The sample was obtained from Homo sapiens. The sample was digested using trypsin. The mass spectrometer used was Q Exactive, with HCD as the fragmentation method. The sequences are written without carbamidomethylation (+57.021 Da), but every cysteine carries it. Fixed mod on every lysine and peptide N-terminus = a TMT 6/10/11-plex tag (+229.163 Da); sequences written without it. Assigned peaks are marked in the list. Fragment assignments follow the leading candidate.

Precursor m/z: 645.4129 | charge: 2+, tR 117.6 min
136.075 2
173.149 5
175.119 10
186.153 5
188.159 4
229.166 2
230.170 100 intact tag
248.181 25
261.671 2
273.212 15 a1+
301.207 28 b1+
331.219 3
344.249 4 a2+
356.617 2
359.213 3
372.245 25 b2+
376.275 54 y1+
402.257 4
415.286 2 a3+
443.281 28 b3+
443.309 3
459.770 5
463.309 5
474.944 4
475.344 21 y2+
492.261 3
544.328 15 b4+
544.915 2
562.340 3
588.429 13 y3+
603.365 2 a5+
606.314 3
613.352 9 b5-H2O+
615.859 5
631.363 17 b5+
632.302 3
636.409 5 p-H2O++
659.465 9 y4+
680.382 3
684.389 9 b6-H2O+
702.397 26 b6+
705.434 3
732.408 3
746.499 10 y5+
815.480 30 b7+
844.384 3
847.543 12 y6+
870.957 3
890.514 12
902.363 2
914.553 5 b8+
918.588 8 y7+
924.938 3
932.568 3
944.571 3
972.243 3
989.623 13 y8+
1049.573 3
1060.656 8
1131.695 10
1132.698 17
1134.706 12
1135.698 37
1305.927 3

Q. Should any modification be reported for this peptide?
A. No modification to report.

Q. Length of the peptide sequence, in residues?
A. Its length is 9 residues.

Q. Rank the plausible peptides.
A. AAATSALVK
Confidence in the match: 0.99

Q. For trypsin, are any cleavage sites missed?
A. Missed sites: 0.